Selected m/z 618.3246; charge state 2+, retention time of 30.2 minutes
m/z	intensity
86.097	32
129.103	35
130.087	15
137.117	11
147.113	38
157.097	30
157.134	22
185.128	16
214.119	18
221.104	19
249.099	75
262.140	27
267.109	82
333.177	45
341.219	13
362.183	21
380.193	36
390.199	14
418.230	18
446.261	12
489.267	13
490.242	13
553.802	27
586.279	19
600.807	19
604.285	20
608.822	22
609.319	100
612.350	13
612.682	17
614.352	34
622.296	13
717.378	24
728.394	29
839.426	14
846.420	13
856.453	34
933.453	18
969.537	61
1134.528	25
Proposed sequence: EHLQNPAIADK (prob. 0.99)
Precursor error: +3.3 ppm
Intensity explained: 72%
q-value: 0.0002
Protein: Stress-induced-phosphoprotein 1 (Stip1, Q9VPN5)
Species: Drosophila melanogaster
Stretches of unproven order: P6-A7
What each peak is: 86.10 -> imm. L/I; 129.10 -> y1-H2O; 130.09 -> y1-NH3; 147.11 -> y1; 157.13 -> internal AI-CO; 185.13 -> internal AI; 249.10 -> b2-H2O; 262.14 -> y2; 267.11 -> b2; 333.18 -> y3; 362.18 -> b3-H2O; 380.19 -> b3; 446.26 -> y4; 490.24 -> b4-H2O; 553.80 -> y10²⁺; 604.29 -> b5-H2O; 609.32 -> prec-H2O²⁺; 614.35 -> y6; 622.30 -> b5; 728.39 -> y7; 839.43 -> y8-NH3; 856.45 -> y8; 969.54 -> y9
Apparently also in the isolation window: VGGSSEVEVNEK (2+, m/z 617.30): 157.10 -> b2; 214.12 -> b3; 390.20 -> y3; 489.27 -> y4; 717.38 -> y6; 846.42 -> y7; 933.45 -> y8; 1134.53 -> y11

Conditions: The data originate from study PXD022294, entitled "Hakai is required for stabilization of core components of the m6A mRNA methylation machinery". The analysed material came from Drosophila melanogaster. The sample: strain: S2R+; material: cells; silac mix: Hakai knockdown (heavy) vs lacZ control knockdown (light), forward. Proteolytic enzyme: trypsin. MS/MS on Q Exactive Plus, fragmentation by HCD.